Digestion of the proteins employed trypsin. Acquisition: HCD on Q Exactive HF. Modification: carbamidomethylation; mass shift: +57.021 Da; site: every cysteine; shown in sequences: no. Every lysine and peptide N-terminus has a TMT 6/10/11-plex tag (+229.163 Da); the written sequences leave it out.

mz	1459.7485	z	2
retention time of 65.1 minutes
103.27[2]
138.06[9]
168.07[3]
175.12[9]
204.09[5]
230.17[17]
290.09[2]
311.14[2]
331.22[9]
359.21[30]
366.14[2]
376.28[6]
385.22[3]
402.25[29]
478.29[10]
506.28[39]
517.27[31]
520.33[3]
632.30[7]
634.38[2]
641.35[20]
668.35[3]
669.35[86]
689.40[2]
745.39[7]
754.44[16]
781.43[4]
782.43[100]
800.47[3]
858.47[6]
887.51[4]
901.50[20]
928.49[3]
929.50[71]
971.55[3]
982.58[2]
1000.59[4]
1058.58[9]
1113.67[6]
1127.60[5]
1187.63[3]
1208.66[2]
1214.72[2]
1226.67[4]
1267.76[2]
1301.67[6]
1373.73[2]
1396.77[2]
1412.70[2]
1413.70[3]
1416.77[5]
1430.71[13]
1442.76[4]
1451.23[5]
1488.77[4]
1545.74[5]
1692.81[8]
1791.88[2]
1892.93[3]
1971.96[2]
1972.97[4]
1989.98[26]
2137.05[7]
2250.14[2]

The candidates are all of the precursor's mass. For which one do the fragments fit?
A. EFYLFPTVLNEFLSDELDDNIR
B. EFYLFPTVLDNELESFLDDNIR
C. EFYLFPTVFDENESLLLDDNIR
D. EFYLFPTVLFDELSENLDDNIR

Select C (EFYLFPTVFDENESLLLDDNIR). b and y ions with a match: 18 for A, 18 for B, 27 for C and 18 for D.

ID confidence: probable, 90%
Assigned peaks: 782.43 (b4) | 669.35 (b3) | 929.50 (b5) | 506.28 (b2) | 517.27 (y4) | 359.21 (b1) | 402.25 (y3) | 1989.98 (y17) | 901.50 (a5) | 641.35 (a3) | 230.17 (intact tag) | 754.44 (a4) | 1430.71 (y12) | 478.29 (a2) | 331.22 (a1) | 1058.58 (y9) | 175.12 (y1) | 1692.81 (y14) | 2137.05 (y18) | 632.30 (y5) | 745.39 (y6) | 1301.67 (y11) | 858.47 (y7) | 1545.74 (y13) | 1451.23 (precursor-NH3 2+) | 1127.60 (b7) | 1972.97 (y17-NH3) | 1488.77 (b10) | 1226.67 (b8) | 385.22 (y3-NH3) | 1187.63 (y10) | 971.55 (y8) | 1413.70 (y12-NH3) | 1892.93 (y16) | 2250.14 (y19) | 1791.88 (y15) | 1971.96 (y17-H2O) | 1208.66 (b8-H2O) | 1412.70 (y12-H2O) | 311.14 (int(FY)) | 1373.73 (b9)